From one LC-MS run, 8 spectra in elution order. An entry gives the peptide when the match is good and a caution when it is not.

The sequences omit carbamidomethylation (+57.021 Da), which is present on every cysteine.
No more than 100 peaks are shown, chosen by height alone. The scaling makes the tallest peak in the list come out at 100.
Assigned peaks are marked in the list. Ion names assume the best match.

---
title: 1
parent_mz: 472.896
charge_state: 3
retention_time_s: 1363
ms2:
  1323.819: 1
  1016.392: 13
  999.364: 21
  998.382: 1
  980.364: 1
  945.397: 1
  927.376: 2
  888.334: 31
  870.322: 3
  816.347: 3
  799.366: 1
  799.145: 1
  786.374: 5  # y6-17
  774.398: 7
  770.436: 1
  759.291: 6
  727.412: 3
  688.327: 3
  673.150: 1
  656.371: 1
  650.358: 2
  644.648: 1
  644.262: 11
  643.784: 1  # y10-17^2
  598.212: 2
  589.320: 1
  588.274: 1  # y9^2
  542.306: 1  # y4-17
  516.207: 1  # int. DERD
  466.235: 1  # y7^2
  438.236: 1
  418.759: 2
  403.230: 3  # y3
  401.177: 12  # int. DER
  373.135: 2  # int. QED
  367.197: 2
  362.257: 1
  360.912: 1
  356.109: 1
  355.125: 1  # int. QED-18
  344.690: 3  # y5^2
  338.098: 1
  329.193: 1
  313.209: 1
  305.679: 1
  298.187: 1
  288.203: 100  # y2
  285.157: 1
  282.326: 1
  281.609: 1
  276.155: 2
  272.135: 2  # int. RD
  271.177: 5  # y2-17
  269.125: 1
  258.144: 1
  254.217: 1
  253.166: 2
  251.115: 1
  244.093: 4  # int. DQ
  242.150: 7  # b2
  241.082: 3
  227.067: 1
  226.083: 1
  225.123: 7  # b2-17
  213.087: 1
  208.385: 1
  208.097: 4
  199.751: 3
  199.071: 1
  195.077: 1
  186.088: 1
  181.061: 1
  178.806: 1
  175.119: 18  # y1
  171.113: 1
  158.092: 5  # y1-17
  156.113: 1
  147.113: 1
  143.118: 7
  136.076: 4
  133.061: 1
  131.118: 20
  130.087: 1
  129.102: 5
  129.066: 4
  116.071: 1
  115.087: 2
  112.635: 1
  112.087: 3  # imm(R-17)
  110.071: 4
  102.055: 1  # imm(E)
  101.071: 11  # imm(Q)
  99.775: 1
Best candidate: LQEDQDERDLR
Match probability: 99%
PTMs: none | Intensity explained: 47% | Order not shown by the fragments: L1-Q2, E3-D4, Q5-D6, E7-R8

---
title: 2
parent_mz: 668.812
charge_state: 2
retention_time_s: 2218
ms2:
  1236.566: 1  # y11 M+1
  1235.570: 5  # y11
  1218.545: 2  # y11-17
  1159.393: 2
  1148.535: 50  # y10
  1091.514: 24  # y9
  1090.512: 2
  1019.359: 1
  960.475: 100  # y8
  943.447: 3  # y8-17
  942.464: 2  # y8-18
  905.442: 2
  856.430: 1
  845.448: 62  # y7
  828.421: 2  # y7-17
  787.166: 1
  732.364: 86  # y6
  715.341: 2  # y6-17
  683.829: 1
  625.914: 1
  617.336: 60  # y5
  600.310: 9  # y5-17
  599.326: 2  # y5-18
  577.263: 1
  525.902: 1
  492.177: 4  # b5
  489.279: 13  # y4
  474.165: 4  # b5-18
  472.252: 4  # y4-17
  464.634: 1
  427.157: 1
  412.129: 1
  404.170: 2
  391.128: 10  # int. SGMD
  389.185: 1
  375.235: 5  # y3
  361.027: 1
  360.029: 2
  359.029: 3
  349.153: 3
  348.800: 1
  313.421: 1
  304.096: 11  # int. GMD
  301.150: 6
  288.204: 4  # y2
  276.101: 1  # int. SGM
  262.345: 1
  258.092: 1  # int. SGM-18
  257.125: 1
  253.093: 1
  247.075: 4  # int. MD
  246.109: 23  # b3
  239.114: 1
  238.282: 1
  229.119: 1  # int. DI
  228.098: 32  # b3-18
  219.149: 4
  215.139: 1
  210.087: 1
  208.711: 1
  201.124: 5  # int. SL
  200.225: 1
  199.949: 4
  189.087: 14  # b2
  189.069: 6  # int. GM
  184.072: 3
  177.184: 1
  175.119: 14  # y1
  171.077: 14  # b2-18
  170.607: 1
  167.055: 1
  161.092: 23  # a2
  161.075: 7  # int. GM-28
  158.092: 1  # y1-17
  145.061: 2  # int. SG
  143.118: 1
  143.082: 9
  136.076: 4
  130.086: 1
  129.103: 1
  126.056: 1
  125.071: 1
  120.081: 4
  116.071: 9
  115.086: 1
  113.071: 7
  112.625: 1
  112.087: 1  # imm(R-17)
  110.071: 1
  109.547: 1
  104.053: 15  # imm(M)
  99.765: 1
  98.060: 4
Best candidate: TSGMDIDQNSLR
Match probability: 99%
PTMs: none | Intensity explained: 86% | Protein's organism: Schistosoma mansoni | Order not shown by the fragments: none

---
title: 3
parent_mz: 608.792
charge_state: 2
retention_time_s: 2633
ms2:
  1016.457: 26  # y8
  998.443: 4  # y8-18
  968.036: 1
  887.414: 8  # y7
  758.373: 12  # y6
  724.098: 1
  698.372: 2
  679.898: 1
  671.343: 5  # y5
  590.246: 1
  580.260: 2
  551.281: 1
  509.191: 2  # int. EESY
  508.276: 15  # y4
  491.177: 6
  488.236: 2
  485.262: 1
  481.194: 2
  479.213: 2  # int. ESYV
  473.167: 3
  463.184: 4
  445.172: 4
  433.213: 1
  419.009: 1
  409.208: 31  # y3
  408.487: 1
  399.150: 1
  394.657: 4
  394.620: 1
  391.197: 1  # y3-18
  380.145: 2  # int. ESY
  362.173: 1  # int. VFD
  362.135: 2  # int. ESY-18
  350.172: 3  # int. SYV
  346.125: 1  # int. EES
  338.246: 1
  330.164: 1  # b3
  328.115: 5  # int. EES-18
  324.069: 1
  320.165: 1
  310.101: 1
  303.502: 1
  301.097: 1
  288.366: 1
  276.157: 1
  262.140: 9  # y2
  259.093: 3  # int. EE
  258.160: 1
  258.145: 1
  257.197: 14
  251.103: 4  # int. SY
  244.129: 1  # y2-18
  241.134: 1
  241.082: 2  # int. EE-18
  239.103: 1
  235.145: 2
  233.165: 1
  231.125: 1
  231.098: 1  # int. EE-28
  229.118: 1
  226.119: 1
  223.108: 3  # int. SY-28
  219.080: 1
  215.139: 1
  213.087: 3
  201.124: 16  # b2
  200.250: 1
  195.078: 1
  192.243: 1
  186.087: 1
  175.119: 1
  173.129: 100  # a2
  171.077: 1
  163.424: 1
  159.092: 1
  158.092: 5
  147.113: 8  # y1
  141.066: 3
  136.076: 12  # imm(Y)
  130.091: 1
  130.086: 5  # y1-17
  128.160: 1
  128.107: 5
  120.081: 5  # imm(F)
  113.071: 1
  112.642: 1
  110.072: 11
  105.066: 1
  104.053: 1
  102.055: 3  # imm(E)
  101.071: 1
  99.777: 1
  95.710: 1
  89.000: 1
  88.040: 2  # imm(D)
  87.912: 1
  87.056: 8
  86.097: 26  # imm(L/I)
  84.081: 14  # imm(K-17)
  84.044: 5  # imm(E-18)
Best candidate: SIEESYVFDK
Match probability: 99%
PTMs: none | Intensity explained: 74% | Protein's organism: Schistosoma mansoni | Order not shown by the fragments: S1-I2

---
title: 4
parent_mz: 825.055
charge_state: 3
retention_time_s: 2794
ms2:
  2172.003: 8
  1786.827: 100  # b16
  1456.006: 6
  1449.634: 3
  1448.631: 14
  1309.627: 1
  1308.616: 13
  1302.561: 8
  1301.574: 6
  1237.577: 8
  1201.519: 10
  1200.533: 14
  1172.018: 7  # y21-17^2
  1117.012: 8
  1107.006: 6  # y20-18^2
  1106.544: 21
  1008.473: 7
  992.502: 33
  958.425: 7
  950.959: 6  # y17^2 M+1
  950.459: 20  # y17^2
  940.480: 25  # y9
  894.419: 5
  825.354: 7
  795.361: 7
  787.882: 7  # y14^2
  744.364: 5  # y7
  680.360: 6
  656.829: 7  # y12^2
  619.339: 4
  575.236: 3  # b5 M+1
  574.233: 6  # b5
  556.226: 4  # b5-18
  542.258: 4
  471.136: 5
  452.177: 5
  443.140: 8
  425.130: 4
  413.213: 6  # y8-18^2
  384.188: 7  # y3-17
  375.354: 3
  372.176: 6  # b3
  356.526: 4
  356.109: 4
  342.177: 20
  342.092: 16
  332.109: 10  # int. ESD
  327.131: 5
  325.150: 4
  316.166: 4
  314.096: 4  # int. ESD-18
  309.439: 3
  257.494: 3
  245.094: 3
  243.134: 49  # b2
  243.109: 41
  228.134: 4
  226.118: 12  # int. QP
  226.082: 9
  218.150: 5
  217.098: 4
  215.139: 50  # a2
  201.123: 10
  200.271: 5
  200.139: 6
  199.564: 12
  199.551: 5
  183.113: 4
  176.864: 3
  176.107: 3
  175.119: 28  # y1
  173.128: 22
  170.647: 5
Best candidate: LEESDIPDFDRSEPVGTGQPER
Match probability: 90%
PTMs: none | Intensity explained: 46% | Protein's organism: Schistosoma mansoni | Order not shown by the fragments: L1-E2, S4-D5, I6-D8, F9-D10, R11-E13, P14-V15, T17-E21

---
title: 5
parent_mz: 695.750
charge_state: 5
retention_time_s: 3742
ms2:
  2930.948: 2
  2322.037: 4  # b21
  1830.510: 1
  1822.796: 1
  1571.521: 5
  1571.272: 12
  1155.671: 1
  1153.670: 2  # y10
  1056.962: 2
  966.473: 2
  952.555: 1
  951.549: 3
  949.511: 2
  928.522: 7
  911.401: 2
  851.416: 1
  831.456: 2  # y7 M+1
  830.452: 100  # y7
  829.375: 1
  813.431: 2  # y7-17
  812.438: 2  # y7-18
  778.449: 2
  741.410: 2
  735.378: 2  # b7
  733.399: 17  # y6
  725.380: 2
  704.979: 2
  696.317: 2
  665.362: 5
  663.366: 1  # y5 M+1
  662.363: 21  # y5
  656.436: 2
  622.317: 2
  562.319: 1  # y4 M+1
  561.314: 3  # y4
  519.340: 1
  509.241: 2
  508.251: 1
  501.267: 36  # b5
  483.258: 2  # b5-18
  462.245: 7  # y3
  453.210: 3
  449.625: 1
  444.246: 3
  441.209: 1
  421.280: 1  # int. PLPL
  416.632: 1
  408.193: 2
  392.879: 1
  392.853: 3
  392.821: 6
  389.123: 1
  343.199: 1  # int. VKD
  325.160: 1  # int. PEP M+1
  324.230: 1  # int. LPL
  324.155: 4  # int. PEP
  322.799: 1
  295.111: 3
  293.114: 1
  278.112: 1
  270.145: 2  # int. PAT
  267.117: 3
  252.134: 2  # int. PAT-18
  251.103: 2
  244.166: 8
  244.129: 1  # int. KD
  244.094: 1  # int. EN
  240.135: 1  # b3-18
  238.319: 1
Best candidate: SAVKDPHDENAESDKDFPEPLPLIPATVWTR
Match probability: 90%
PTMs: none | Intensity explained: 67% | Order not shown by the fragments: S1-D5, P6-H7, D8-L21, P22-I24, W29-R31

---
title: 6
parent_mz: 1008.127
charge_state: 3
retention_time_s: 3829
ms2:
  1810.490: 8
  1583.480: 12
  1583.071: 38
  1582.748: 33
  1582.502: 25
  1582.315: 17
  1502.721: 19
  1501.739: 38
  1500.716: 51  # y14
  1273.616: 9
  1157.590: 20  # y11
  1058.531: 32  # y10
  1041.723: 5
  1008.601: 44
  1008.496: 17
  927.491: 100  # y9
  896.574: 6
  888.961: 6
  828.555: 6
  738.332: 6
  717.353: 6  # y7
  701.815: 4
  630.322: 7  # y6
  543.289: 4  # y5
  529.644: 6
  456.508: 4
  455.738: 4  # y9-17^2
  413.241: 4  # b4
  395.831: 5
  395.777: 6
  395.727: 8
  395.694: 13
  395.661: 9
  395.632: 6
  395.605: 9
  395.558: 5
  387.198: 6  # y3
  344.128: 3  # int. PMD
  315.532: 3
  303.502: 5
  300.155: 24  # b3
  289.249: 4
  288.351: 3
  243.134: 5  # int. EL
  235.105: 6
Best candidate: LGELEGVM[Oxidation]MCEEKPMDVMPLSSGVPDR
Match probability: 50%
Also possible: LGELEGVMM[Oxidation]CEEKPMDVMPLSSGVPDR 35%
The site of the modification is ambiguous.

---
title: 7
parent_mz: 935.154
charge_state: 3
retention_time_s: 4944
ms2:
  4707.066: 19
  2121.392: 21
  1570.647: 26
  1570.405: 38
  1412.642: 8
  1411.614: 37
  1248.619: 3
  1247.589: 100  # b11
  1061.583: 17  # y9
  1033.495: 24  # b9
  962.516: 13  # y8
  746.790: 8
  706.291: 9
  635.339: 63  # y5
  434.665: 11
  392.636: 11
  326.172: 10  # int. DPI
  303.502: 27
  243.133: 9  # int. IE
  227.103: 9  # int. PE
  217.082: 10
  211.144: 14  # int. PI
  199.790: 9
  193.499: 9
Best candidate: RDFIDSLADVDPIEGVVLVDPEYVK
Match probability: 60%

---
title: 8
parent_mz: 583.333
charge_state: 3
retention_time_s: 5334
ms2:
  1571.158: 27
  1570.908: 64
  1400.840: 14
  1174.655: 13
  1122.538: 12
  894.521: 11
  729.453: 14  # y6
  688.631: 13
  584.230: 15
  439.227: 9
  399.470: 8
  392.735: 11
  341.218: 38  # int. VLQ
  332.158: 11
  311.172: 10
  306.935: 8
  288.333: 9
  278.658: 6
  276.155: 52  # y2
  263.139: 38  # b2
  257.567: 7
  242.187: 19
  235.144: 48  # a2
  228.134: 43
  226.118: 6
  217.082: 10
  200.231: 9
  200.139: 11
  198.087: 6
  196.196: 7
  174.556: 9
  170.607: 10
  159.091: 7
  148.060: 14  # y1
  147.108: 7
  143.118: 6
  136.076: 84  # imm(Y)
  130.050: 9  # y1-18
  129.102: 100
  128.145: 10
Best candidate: YVLQSVTDILNILKE
Match probability: 90%
PTMs: none | Intensity explained: 37% | Order not shown by the fragments: Y1-V2, L3-I9, L10-L13

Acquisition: Organism(s): Schistosoma mansoni. Sample conditions: material: esophageal fragment; time: adult, 45 days after mouse infection. Digestion was done with trypsin.